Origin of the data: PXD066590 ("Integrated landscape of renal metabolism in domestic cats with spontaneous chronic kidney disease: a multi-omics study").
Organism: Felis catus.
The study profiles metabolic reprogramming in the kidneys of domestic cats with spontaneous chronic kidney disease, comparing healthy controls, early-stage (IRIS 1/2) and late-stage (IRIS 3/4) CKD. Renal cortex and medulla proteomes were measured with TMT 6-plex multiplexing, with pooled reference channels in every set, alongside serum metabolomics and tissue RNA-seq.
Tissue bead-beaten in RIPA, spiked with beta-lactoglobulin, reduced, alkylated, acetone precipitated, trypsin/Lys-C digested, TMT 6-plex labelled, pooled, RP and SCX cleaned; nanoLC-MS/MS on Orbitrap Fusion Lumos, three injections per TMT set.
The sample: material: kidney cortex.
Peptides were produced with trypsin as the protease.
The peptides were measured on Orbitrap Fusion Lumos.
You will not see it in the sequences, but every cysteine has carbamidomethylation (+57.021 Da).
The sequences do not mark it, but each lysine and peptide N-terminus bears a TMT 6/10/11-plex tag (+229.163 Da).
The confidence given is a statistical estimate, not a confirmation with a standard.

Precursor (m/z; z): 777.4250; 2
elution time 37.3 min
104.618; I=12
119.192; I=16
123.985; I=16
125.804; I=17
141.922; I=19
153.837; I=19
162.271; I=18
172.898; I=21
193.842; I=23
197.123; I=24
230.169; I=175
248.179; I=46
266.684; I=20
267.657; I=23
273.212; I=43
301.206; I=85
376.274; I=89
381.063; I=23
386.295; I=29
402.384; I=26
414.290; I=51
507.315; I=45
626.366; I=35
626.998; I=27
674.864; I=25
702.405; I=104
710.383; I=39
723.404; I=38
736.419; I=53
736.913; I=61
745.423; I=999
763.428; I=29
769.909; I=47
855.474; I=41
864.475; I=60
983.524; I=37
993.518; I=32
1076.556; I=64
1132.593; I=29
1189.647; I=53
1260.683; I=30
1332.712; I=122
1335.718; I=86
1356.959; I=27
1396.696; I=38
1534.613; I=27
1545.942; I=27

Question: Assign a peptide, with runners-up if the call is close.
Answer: ALM[Oxidation]ETQQMK
Assignment confidence: 99%

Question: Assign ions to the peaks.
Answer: whole tag (230.169); a1 (273.212); b1 (301.206); y1 (376.274); a2 (386.295); b2 (414.290); y2 (507.315); b4-CH4SO (626.366); y4-H2O (745.423); y4 (763.428); b6-CH4SO (855.474); y5 (864.475); y6 (993.518); y7-CH4SO (1076.556); y8-CH4SO (1189.647)

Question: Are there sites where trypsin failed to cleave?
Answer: No.

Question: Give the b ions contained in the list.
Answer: b1 and b2.

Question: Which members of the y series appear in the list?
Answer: y1, y2, y4, y5 and y6.

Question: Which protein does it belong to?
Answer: Fibrinogen A-alpha chain (O97640), residues 80 to 88; number of other genes with the same peptide: 1.